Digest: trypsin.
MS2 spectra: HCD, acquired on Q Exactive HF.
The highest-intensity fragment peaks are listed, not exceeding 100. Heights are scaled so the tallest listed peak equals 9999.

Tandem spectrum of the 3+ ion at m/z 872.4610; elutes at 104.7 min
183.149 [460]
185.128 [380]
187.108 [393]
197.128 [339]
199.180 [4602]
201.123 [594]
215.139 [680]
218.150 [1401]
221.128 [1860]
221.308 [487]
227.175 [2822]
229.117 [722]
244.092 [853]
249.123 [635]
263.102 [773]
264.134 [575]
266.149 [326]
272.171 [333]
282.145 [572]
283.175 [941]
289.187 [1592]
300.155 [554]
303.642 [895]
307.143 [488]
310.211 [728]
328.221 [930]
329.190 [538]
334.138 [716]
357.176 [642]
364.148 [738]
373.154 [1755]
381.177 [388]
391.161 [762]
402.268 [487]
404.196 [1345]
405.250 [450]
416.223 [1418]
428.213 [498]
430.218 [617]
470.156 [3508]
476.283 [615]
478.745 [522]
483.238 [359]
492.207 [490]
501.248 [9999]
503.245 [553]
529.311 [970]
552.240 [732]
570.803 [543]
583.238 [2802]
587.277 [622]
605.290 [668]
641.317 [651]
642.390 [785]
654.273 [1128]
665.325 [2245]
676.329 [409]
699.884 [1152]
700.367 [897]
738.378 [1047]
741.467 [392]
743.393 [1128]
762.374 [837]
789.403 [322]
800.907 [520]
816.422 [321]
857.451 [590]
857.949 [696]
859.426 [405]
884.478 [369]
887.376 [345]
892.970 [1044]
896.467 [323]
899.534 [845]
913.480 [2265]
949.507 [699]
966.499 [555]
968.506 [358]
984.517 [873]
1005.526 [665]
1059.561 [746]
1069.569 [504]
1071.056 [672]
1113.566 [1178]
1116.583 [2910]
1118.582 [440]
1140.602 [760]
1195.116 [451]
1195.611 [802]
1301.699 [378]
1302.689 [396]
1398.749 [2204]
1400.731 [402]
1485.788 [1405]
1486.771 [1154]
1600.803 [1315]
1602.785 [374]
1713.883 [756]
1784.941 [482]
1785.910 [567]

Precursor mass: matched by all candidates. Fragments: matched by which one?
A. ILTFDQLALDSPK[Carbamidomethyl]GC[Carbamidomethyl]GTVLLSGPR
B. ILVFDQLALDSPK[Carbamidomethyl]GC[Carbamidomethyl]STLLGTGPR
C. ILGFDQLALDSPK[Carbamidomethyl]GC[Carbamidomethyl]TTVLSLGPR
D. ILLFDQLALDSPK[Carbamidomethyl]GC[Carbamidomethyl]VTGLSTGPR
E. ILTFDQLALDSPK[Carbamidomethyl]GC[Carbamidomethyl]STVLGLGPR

Which one? A, ILTFDQLALDSPK[Carbamidomethyl]GC[Carbamidomethyl]GTVLLSGPR. Count of matched b and y ions: 25 for A, 8 for B, 7 for C, 4 for D and 21 for E.

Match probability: 0.90
Fragment annotation: y2 +PR (272.171), y3 +G (329.190), y4 +S (416.223), y5 +L (529.311), y6 +L (642.390), y7 +V (741.467), y9 +GT (899.534), y10 +C[Carbamidomethyl] (1059.561), y11 +G (1116.583), y12 +K[Carbamidomethyl] (1301.699), y13 +P (1398.749), y13 2+ (699.884), y14 +S (1485.788), y14 2+ (743.393), y15 +D (1600.803), y15 2+ (800.907), y16 +L (1713.883), y16 2+ (857.451), y17 +A (1784.941), y17 2+ (892.970), y18 2+ +L (949.507), y20 2+ +DQ (1071.056), y22 2+ +TF (1195.116), b2 +IL (227.175), b3 +T (328.221), b3-H2O (310.211), b6-H2O (700.367), b8-H2O (884.478), b10-NH3 (1113.566), a2 (199.180), int. ALD (300.155), int. DQL (357.176), int. TFD (364.148), int. FDQ (391.161), int. DQLA (428.213), int. TFDQ (492.207), y16 2+ 13C (857.949), y22 2+ 13C (1195.611)